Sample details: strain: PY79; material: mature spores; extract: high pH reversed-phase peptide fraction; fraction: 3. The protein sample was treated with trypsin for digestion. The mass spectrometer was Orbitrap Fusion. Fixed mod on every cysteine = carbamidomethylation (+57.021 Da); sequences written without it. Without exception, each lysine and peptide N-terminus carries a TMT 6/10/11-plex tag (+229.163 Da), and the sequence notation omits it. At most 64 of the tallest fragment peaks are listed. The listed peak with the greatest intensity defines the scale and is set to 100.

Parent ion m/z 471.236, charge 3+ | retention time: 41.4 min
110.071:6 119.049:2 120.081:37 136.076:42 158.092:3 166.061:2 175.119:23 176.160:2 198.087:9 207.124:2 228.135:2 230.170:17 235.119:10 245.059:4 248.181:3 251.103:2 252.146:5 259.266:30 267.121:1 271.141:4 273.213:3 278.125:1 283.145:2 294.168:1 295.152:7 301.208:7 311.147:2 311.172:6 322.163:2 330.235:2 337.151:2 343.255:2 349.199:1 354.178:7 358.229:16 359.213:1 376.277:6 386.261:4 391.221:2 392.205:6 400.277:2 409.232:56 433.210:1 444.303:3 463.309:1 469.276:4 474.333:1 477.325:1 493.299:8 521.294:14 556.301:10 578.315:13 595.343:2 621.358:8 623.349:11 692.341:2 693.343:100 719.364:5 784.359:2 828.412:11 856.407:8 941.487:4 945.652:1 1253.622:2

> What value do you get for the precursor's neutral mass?
From (m/z − 1.00728) × 3 we get 1410.686 Da.

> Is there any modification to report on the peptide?
The answer is no.

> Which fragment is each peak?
{"110.071": "imm. H", "120.081": "imm. F", "136.076": "imm. Y", "158.092": "y1-NH3", "175.119": "y1", "207.124": "int. PH-CO", "230.170": "cleaved tag", "235.119": "int. PH", "273.213": "a1", "294.168": "y2-H2O", "295.152": "y2-NH3", "301.208": "b1", "330.235": "a2", "358.229": "b2", "391.221": "y3-H2O", "392.205": "y3-NH3", "409.232": "y3", "493.299": "a3", "521.294": "b3", "556.301": "y4", "578.315": "b4", "693.343": "b5", "719.364": "y5", "828.412": "a6", "856.407": "b6"}

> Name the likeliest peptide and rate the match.
AGYGDYFPHR
Confidence in the match: 99%

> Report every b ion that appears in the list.
b1, b2, b3, b4, b5 and b6.

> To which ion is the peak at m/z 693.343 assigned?
The peak at m/z 693.343 belongs to b5, i.e. the first 5 residues (AGYGD), charge 1+.